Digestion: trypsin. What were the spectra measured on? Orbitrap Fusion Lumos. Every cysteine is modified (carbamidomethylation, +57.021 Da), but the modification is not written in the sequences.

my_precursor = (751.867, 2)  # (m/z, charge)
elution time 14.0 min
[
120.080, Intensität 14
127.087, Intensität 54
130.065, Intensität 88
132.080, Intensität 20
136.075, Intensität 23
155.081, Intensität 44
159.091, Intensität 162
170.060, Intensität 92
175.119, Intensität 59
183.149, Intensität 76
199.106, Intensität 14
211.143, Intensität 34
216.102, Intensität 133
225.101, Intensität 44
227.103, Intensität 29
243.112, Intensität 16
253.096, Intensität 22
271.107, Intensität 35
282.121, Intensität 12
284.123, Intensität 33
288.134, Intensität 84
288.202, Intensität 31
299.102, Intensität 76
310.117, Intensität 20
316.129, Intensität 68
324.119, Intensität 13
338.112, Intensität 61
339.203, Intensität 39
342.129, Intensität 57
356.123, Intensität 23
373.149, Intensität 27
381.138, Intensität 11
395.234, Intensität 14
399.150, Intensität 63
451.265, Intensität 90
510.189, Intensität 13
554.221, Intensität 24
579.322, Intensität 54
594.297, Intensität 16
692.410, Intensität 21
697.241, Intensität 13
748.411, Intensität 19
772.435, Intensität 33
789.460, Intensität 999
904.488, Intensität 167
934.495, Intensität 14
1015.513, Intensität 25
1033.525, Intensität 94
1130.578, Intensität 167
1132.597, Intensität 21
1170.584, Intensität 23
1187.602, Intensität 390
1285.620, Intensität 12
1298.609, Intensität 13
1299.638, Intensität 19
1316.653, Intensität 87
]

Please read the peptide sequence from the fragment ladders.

Since the precursor at m/z 751.867 has charge 2+, its neutral mass is 1501.719 Da.

y series, read from the C-terminus, starting from water plus a proton (19.018):
y1 175.119: +156.101 = R
y2 288.202: +113.083 = L/I
y3 451.265: +163.063 = Y
y4 579.322: +128.057 = Q
y5 692.410: +113.088 = L/I
y6 789.460: +97.050 = P
y7 904.488: +115.028 = D
y8 1033.525: +129.037 = E
y9 1130.578: +97.053 = P
y10 1187.602: +57.024 = G
y11 1316.653: +129.051 = E
From the final y ion to the full peptide (MH+): 186.07 = W

From the N-terminus, the b series, with one proton (1.007) as its origin:
b2 316.129: +315.122 = a gap (could be E + W, in either order)
b3 373.149: +57.020 = G

The matching peptide is WEGPEDPLQYLR; 1501.720 Da is its calculated mass. Telling L from I takes more than these masses.

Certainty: 0.99
Marked peaks:
- 789.460: y6
- 1187.602: y10
- 1130.578: y9
- 904.488: y7
- 159.091: imm(W)
- 1033.525: y8
- 451.265: y3
- 1316.653: y11
- 288.134: a2
- 183.149: internal-PL-28
- 316.129: b2
- 399.150: internal-GPED
- 175.119: y1
- 342.129: internal-PED
- 579.322: y4
- 127.087: internal-GP-28
- 155.081: internal-GP
- 339.203: internal-PLQ
- 211.143: internal-PL
- 772.435: y6-17
- 284.123: internal-EGP
- 288.202: y2
- 227.103: internal-PE
- 373.149: b3
- 1015.513: y8-18
- 1170.584: y10-17
- 136.075: imm(Y)
- 692.410: y5
- 594.297: y10(2+)
- 395.234: y6(2+)
- 199.106: internal-PE-28
- 324.119: internal-PED-18